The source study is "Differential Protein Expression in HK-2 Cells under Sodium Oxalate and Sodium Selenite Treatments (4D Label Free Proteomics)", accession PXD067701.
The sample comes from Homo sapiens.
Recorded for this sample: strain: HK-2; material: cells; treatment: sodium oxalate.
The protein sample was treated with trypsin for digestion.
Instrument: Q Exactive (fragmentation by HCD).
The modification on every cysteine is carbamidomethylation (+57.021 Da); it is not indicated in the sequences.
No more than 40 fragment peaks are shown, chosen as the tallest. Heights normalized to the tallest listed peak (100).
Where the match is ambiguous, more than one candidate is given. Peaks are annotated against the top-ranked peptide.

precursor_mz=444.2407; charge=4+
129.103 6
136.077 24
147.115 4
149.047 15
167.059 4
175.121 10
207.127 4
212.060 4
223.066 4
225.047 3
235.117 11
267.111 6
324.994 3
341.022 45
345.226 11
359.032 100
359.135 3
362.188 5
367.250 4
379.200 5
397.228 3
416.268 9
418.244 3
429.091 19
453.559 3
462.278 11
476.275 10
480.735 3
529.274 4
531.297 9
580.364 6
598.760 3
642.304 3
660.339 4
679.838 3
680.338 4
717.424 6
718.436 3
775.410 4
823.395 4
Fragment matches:
136.077  Imm-Y
175.121  y1
345.226  y3
367.250  b3
416.268  y4
453.559  b11³⁺
476.275  b8²⁺
480.735  y8²⁺
531.297  y5
580.364  b5
660.339  y6
679.838  b11²⁺
680.338  b11²⁺ isotope
717.424  b6
823.395  y7
Best hit: RPIVNHPHYEDAGLR 0.99
Formula: C78H120N26O22
Theoretical neutral mass: 1772.9070 Da
Error: +15.0 ppm
Explained intensity: 29%
Bonds covered: 10 of 14
Species: Homo sapiens
Observed mass: 1772.934 Da
Residues the ladder does not order: R1-I3, V4-N5, G13-L14